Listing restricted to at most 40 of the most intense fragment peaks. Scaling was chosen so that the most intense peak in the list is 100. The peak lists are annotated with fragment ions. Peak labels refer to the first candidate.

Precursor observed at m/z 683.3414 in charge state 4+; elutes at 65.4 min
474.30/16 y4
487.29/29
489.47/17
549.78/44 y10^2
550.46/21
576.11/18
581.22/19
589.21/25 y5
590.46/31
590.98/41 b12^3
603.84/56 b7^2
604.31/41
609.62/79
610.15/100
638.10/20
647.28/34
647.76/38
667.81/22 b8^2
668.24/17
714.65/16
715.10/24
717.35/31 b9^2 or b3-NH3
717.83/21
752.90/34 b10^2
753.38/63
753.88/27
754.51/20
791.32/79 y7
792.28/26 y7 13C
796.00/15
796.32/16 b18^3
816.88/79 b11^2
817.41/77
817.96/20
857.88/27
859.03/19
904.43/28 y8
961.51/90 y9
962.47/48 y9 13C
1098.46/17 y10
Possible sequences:
- [TMTpro]-IC[Carbamidomethyl]RDELDQVAQHGLSDDEIGR - firm
Mods: a TMTpro tag on the N-terminus and carbamidomethylation on C2 | Formula: C106[13C]7H185N33[15N]2O41S | Monoisotopic mass: 2729.3363 Da | Mass error: +0.1 ppm | Explained intensity: 45% | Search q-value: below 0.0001 | Protein match: Peptidase, M16 family (KY5_5866, A0A291QHC5) | Measured neutral mass: 2729.336 Da | Order taken from the database: I1-D7, V9-A10, S15-D16, I19-R21

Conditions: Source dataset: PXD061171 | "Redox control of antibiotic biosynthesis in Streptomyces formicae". The sample material stems from Streptomyces formicae. Peptides were generated by digestion with trypsin. Mass spectrometer: Orbitrap Eclipse. Fragmentation method: CID. Fragments were measured at unit resolution, so match them within 0.5 m/z.